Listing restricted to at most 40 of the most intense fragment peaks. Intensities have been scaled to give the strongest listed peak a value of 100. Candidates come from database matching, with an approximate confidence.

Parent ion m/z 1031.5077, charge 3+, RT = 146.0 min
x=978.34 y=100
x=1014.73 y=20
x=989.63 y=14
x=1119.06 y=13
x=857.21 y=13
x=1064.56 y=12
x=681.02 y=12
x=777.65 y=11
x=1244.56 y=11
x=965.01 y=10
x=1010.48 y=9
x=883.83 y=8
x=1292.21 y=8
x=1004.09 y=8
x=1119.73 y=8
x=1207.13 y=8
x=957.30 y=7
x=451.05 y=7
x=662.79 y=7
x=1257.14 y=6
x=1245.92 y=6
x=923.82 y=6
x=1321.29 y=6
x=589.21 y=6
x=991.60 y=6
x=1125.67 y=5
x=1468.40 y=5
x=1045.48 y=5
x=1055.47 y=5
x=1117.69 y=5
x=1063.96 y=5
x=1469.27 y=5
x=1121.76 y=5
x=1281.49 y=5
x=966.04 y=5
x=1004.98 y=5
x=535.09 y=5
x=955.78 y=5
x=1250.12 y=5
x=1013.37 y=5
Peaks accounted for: 451.05 (y1), 681.02 (y3), 883.83 (b13 2+), 957.30 (b14 2+), 1014.73 (b15 2+), 1055.47 (b16-H2O 2+), 1064.56 (y7 or b16 2+), 1244.56 (y19 2+), 1257.14 (b20 2+), 1321.29 (b21 2+)
Best match: (+304.21)-NAN(+0.98)FTGEHFADQEFDVNAVTEK(+304.21) [about even, 45%]; (+304.21)-N(+0.98)ANFTGEHFADQEFDVNAVTEK(+304.21) [about even, 45%]
Observed mass: 3091.501 Da

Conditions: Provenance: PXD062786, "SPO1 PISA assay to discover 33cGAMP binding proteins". The sample was sourced from Bacillus phage SPO1. Conditions of this sample: material: phage-infected cell lysate; extract: soluble protein after heat treatment (PISA); multiplexed conditions: buffer control, 3′3′-cGAMP 200 µM, 3′3′-cGG 200 µM; heat gradient 48–58 °C. Proteins were cut into peptides with trypsin. Data were collected with CID fragmentation on Orbitrap Eclipse. Fragments were measured at unit resolution, so match them within 0.5 m/z.